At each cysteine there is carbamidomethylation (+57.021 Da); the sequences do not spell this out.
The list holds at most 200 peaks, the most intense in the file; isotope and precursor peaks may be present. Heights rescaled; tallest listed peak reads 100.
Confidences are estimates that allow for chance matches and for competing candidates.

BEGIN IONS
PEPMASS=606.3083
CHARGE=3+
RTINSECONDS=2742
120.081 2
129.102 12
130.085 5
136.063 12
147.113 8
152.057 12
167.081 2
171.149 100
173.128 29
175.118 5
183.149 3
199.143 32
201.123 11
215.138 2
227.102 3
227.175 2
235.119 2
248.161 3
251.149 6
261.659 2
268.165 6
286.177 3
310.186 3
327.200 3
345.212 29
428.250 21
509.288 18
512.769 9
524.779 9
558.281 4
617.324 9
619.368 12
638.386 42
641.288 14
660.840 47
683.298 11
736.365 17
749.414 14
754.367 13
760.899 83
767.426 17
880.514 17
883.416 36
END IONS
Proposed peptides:
#1 VVSISSEHLEPIT(+79.97)PTK (99%)
Modified residues: phosphorylation on T13
Elemental formula: C77H130N19O29P
Precursor mass error: +0.6 ppm
Share of listed intensity explained: 76%
From protein: Transcription elongation factor SPT5 (SUPT5H, O00267)
Residues the ladder does not order: I4-E7, H8-E10, P11-T13
What each peak is:
129.102 y1-H2O+
130.085 y1-NH3+
147.113 y1+
171.149 a2+
173.128 internal-SI-CO
199.143 b2+
201.123 internal-SI
227.102 internal-EP
248.161 y2+
251.149 internal-HL
268.165 b3-H2O+
286.177 b3+
327.200 y3-H2O+
345.212 y3+
428.250 y4-H3PO4+
509.288 y9-H3PO4++
558.281 y9++
617.324 y11-H3PO4++
638.386 y6-H3PO4+
660.840 y12-H3PO4++
736.365 y6+
760.899 y14-H3PO4++
767.426 y7-H3PO4+
880.514 y8-H3PO4+

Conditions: Sample organism: Homo sapiens. Experimental condition: material: cancer cell line. The protease used was trypsin. These spectra were measured on Q Exactive Plus.